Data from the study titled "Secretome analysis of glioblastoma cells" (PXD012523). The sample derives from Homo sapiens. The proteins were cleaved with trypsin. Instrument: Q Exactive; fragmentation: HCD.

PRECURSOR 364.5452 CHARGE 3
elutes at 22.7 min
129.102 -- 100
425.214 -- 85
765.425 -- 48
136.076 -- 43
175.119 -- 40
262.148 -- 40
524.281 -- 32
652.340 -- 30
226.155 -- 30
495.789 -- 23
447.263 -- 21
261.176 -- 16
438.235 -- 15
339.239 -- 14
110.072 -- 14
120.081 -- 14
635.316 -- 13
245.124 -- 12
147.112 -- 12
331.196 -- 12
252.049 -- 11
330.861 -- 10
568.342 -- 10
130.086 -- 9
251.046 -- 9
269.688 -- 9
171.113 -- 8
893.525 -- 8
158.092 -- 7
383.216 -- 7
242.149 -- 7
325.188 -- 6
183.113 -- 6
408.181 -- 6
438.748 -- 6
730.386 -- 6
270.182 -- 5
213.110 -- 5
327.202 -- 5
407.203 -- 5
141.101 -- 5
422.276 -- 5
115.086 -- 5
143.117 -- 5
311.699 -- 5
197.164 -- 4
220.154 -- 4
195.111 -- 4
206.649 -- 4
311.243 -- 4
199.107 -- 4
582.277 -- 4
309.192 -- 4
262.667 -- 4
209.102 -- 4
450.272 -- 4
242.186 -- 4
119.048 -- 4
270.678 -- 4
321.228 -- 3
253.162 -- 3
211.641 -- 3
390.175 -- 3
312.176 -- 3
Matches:
1. TPKIQVYSR (secure, 99%)
Molecular formula: C49H82N14O14
Calculated mass: 1090.6135 Da
Error: +0.3 ppm
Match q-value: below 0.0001
From protein: Beta-2-microglobulin (B2M, P61769)
Organism: Homo sapiens
Measured neutral mass: 1090.614 Da
Order not fixed by the main ion series: none
Fragment matches: 175.12: y1 +R; 262.15: y2 +S; 425.21: y3 +Y; 213.11: y3^2; 524.28: y4 +V; 652.34: y5 +Q; 765.43: y6 +I; 383.22: y6^2; 893.53: y7 +K; 447.26: y7^2; 495.79: y8^2 +P; 330.86: y8^3; 199.11: b2 +TP; 327.20: b3 +K; 568.34: b5 +IQ; 158.09: y1-NH3; 245.12: y2-NH3; 407.20: y3-H2O; 635.32: y5-NH3; 438.75: y7-NH3^2; 309.19: b3-H2O; 422.28: b4-H2O; 211.64: b4-H2O^2; 171.11: a2; 226.16: internal PK; 242.15: internal IQ; 242.19: internal KI; 339.24: internal PKI; 136.08: Y immonium; 331.20: y8^3+i